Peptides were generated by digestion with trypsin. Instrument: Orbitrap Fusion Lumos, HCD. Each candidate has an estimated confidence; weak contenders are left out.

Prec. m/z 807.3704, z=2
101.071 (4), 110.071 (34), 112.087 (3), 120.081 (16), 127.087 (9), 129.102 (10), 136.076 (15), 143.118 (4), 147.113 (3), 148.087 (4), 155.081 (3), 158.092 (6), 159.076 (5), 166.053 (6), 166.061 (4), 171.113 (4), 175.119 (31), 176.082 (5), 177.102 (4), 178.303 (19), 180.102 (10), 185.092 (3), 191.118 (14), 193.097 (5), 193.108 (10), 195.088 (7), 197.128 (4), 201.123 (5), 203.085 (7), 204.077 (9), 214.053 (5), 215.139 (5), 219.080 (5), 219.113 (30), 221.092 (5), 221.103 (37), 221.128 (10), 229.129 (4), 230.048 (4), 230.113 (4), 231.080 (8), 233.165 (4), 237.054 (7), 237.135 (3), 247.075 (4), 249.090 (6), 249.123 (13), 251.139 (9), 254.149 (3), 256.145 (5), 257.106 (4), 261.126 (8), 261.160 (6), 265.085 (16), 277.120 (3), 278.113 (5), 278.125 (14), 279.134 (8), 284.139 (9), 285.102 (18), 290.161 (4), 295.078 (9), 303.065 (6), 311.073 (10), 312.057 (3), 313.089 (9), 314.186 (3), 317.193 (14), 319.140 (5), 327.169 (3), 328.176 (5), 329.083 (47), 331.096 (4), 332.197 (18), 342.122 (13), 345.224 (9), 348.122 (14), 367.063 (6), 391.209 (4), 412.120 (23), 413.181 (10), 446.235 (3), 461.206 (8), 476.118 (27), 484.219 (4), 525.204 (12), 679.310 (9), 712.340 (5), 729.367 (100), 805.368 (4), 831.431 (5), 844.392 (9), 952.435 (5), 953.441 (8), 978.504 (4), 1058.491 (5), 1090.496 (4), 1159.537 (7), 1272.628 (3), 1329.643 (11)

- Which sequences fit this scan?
  M(ox)HGLTVDDPWEAAR (99%)

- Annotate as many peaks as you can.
  - y6, 729.367
- b2-CH4SO, 221.103
- H immonium, 110.071
- y1, 175.119
- b2, 285.102
- y3, 317.193
- b3-CH4SO, 278.125
- b3, 342.122
- y12, 1329.643
- internal-PWE, 413.181
- y7, 844.392
- y10, 1159.537
- y1-NH3, 158.092
- y6-NH3, 712.340
- y9, 1058.491
- b4-CH4SO, 391.209
- internal-PWEA, 484.219
- a2, 257.106
- y2-NH3, 229.129
- y11, 1272.628
- y4, 446.235
- R-NH3 immonium, 112.087

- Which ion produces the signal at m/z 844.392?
  The peak at m/z 844.392 comes from y7, that is, the last 7 residues (DPWEAAR), charge 1+.

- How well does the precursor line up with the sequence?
  The expected m/z is 807.3725, making the error -2.6 ppm.

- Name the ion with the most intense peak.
  The signal at m/z 729.367 is annotated y6: the last 6 residues (PWEAAR), charge 1+.